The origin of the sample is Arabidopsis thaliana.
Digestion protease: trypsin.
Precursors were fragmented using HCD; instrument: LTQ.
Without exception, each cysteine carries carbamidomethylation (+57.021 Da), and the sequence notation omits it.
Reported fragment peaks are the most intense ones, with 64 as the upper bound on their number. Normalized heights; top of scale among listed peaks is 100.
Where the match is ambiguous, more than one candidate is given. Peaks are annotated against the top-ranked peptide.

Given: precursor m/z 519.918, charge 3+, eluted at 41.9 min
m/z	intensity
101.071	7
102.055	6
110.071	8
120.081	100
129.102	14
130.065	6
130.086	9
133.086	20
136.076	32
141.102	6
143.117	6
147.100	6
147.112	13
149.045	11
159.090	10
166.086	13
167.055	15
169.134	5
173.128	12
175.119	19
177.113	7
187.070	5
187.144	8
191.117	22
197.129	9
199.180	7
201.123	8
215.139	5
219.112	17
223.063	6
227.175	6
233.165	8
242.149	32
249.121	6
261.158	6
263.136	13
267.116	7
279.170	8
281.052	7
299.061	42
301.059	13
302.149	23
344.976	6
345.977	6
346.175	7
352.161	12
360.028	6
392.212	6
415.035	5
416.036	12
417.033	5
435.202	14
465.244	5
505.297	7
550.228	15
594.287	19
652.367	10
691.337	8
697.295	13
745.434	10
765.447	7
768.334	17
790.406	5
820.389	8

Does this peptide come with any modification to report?
The answer is no.

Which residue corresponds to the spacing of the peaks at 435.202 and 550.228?
A gap of 115.026 fits aspartate (D), residue mass 115.027.

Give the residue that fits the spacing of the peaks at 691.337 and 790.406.
Peak-to-peak difference 99.069; matches valine (V), residue mass 99.068.

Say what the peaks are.
175.119: y1, 435.202: y3, 550.228: y4, 697.295: y5, 768.334: y6, 352.161: b3, 465.244: b4, 594.287: b5, 691.337: b6, 346.175: b6^2+, 790.406: b7, 102.055: imm. E, 110.071: imm. H, 120.081: imm. F

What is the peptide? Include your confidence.
DVHLEPVAFDMER
Estimated confidence: 99%
Competing matches: none

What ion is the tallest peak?
For m/z 120.081, the assignment is imm. F: the immonium ion of phenylalanine.